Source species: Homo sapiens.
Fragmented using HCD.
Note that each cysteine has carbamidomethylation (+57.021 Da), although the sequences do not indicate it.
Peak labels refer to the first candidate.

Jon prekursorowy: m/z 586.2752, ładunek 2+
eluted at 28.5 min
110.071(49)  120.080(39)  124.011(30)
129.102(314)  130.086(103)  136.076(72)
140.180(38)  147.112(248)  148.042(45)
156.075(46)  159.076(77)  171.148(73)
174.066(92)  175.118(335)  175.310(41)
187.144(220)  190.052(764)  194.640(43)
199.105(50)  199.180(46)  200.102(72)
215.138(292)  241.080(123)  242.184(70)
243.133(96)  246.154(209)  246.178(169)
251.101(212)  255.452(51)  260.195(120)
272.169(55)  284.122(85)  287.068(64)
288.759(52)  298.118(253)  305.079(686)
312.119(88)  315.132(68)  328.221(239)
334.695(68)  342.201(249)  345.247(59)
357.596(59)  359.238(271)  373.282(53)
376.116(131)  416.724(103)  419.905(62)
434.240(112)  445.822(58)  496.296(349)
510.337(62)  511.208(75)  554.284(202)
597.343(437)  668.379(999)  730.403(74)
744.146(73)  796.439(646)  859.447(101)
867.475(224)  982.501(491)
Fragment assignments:
ion	m/z
y1 +R	175.118
y2 +A	246.154
y3 +L	359.238
y4 +H	496.296
y5 +T	597.343
y6 +A	668.379
y6++	334.695
y7 +Q	796.439
y8 +A	867.475
y8++	434.240
y9 +D	982.501
b1 +(+42.01)-M(+15.99)	190.052
b2 +D	305.079
b3 +A	376.116
b2-CH4SO	241.080
b2-H2O	287.068
b3-CH4SO	312.119
b5-CH4SO	511.208
internal AQ	200.102
Imm-H	110.071
Best hit: (+42.01)-M(+15.99)DAQATHLAR
Confidence: confident
PTMs: acetylation on the N-terminus and oxidation on M1 | Molecular formula: C47H78N16O17S | Bond coverage: 9 of 9 | Precursor neutral mass: 1170.536 Da